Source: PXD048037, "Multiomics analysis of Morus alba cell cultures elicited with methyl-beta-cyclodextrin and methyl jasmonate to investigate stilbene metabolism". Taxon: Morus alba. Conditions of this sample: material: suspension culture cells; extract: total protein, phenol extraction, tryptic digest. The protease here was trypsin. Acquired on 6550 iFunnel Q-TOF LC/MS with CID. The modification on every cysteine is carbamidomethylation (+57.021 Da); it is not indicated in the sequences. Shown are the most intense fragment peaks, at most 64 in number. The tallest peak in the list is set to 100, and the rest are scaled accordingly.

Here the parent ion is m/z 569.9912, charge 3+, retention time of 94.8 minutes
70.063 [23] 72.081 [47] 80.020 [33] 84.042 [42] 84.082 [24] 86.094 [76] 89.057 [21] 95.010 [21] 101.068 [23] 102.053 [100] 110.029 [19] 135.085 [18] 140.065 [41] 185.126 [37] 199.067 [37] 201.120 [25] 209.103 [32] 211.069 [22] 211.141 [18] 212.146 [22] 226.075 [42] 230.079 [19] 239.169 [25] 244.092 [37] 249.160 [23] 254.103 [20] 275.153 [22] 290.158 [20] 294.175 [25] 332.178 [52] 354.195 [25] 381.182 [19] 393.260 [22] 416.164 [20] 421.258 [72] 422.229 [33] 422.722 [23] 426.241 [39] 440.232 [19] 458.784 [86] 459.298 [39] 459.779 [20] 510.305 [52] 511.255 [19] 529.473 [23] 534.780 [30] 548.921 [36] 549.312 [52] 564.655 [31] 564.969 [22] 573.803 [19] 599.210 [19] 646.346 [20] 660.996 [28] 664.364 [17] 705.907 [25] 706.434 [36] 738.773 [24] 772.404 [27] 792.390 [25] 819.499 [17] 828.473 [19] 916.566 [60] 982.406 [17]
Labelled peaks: 70.063 [Imm-P]; 72.081 [Imm-V]; 84.082 [Imm-K-NH3]; 86.094 [Imm-L/I]; 209.103 [b2]; 290.158 [b3-H2O]; 294.175 [y2]; 332.178 [b6 2+]; 393.260 [a4]; 421.258 [b4]; 458.784 [y7 2+]; 510.305 [PLWI internal]; 549.312 [b5]; 706.434 [y5]; 792.390 [b7]; 819.499 [y6]; 916.566 [y7]
Peptide: HAVIQNEPLWIIFK [0.99]
Mods: none
Theoretical neutral mass: 1706.9508 Da
Mass error: +0.6 ppm
Backbone bonds with an ion: 8 of 13
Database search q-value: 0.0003
From protein: Pectate lyase (L484_017690, W9SGL1)
Protein positions: 115-128
Observed mass: 1706.952 Da